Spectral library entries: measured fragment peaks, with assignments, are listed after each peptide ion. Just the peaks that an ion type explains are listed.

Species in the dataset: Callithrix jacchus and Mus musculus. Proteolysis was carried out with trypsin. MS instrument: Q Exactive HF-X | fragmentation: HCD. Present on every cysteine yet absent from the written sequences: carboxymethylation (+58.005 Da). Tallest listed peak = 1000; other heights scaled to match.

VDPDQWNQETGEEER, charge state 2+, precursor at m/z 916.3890
1520.623 ... 131 y12;
1388.557 ... 120 y11-NH3;
1277.540 ... 731 y10;
1260.508 ... 56 y10-NH3;
1091.458 ... 953 y9;
1074.430 ... 125 y9-NH3;
977.411 ... 434 y8;
960.384 ... 138 y8-NH3;
959.408 ... 57 y8-H2O;
849.355 ... 557 y7;
809.342 ... 344 y13++;
800.825 ... 110 y13-NH3++;
800.337 ... 62 y13-H2O++;
769.322 ... 49 int PDQWNQ;
741.319 ... 174 b6;
720.313 ... 632 y6;
702.311 ... 69 y6-H2O;
641.268 ... 136 int PDQWN;
619.267 ... 444 y5;
562.244 ... 64 y4;
555.241 ... 179 b5;
527.222 ... 222 int PDQW;
456.171 ... 128 int DPDQ;
433.201 ... 255 y3;
341.145 ... 1000 int PDQ;
328.113 ... 58 int DPD;
304.161 ... 363 y2;
244.092 ... 87 int DQ;
243.110 ... 56 int NQ;
215.103 ... 103 b2;
213.086 ... 566 int DP;
187.108 ... 88 a2;
185.092 ... 170 int DP-CO;
175.119 ... 477 y1;
159.092 ... 44 imm(W)
Conf.: firm

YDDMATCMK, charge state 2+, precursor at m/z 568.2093
972.344 ... 84 y8;
857.317 ... 113 y7;
742.292 ... 64 y6;
611.251 ... 122 y5;
593.242 ... 13 y5-H2O;
540.213 ... 79 y4;
439.166 ... 78 y3;
433.138 ... 13 int DDMA;
419.156 ... 12 int DMAT;
394.123 ... 133 b3;
362.098 ... 14 int DDM;
334.104 ... 11 int ATC;
316.095 ... 16 int ATC-H2O;
279.097 ... 108 b2;
278.153 ... 58 y2;
263.070 ... 17 int TC;
251.102 ... 179 a2;
247.074 ... 23 int DM;
219.078 ... 27 int DM-CO;
173.092 ... 13 int AT;
147.112 ... 85 y1;
136.075 ... 1000 imm(Y);
130.086 ... 38 y1-NH3;
129.102 ... 83 y1-H2O;
104.053 ... 64 imm(M);
88.039 ... 11 imm(D);
84.081 ... 56 imm(K-NH3)
Conf.: firm